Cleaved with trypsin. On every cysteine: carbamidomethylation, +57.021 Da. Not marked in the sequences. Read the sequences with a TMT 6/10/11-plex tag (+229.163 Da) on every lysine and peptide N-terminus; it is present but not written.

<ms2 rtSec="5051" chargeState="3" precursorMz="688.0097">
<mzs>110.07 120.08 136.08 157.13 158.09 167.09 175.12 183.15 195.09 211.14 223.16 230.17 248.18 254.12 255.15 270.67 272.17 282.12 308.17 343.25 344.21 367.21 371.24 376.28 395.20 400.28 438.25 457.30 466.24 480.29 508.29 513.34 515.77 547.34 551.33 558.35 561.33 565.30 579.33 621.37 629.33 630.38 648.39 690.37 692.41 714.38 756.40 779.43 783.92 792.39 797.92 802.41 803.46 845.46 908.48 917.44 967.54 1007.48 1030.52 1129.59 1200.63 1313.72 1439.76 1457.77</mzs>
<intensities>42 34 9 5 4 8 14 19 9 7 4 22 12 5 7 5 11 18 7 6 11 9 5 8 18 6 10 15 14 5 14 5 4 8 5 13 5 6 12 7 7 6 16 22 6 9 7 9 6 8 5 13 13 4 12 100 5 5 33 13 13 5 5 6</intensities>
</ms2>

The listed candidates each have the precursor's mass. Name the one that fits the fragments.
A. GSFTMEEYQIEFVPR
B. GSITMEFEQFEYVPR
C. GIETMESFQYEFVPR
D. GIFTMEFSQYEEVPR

Final answer: D, GIFTMEFSQYEEVPR.

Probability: 0.99
Interpreted peaks:
F immonium 120.08
Y immonium 136.08
y1-17 158.09
y1 175.12
intact tag 230.17
y2-17 255.15
y2 272.17
y3 371.24
b2 400.28
b3 547.34
y5 629.33
b4-18 630.38
b4 648.39
b5 779.43
y6 792.39
b6 908.48
y8 1007.48